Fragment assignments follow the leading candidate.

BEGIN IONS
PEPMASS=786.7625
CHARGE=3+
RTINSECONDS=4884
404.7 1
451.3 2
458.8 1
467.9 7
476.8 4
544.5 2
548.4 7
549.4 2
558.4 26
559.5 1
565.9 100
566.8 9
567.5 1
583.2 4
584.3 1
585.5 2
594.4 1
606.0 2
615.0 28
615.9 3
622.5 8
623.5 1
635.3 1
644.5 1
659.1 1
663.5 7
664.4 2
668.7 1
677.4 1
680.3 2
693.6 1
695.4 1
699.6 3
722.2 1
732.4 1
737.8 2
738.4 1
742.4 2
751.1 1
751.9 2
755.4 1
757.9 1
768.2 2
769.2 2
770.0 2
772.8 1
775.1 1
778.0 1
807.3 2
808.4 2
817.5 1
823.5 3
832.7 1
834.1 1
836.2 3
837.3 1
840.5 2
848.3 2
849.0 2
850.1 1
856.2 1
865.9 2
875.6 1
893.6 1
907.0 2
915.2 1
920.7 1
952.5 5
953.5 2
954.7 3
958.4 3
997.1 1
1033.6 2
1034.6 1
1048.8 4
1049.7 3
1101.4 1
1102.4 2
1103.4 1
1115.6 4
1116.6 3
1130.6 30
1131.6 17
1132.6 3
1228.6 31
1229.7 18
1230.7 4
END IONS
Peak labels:
y1	451.3
y2	548.4
y4	823.5
y6	1033.6
y7	1130.6
y7^2+	565.9
y8^2+	622.5
b7	952.5
b8	1115.6
b8^2+	558.4
b9	1228.6
b9^2+	615.0
b15^2+	954.7
b7 M+1	953.5
y6 M+1	1034.6
b8 M+1	1116.6
y7 M+1	1131.6
b9 M+1	1229.7
Proposed peptide: (tmtpro)-ASMTLSGYLPPLC(cam)DPK(tmtpro), 99%
PTMs: a TMTpro tag on the N-terminus, carbamidomethylation on C13 and a TMTpro tag on K16 | Calculated mass: 2357.2620 Da | Precursor mass error: +1.5 ppm | Explained intensity: 67% | Precursor neutral mass: 2357.266 Da | Order not shown by the fragments: A1-G7, P11-L12, C13-D14

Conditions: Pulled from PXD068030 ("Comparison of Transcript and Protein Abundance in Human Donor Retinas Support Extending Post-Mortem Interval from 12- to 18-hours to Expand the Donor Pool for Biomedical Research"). The sample was sourced from Homo sapiens. Sample details: material: retina (macular punch inferior to fovea); mixed in multiplex: post-mortem interval 12 h and 18 h, 7 donors; fraction: high pH fraction 32% acetonitrile. Peptides were generated by digestion with trypsin. For these measurements the instrument was Orbitrap Eclipse and fragmentation was done by CID. The fragment scans are low resolution (about ±0.5 m/z).